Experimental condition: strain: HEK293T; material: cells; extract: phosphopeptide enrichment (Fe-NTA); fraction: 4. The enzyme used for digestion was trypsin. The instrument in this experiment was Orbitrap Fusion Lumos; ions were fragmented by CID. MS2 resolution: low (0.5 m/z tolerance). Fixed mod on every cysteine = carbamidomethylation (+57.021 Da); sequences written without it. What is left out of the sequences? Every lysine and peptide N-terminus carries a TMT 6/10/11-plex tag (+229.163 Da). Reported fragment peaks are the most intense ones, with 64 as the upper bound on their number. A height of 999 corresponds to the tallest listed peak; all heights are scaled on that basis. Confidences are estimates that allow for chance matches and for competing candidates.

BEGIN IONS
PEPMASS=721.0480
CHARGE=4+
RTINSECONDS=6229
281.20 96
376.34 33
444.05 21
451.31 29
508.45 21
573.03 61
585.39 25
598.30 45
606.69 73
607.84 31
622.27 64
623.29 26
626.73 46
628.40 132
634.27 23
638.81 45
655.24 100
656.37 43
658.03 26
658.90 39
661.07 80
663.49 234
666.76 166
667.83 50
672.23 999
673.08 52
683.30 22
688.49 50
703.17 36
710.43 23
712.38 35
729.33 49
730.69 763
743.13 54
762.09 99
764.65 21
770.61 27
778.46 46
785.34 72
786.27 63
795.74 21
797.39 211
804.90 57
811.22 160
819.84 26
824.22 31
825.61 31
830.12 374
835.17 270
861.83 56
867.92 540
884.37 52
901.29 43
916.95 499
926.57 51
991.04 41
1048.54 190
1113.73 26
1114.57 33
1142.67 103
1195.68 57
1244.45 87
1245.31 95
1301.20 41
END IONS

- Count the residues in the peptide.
  The peptide has 20 residues.

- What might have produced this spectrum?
  * VEAKEES(+79.97)EES(+79.97)DEDMGFGLFD (prob. 99%)

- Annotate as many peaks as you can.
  [(281.20, "y2 +FD"), (451.31, "y4 +GL"), (598.30, "y5 +F"), (655.24, "y6 +G"), (901.29, "y8 +DM"), (926.57, "b11++"), (991.04, "b12++ +E"), (1048.54, "b13++ +D"), (1142.67, "b15++ +MG"), (1244.45, "b17++ +FG"), (1301.20, "b18++ +L"), (672.23, "b8-H3PO4++"), (819.84, "b10-H3PO4++"), (1195.68, "b17-H3PO4++")]

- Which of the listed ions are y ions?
  y2, y4, y5, y6 and y8.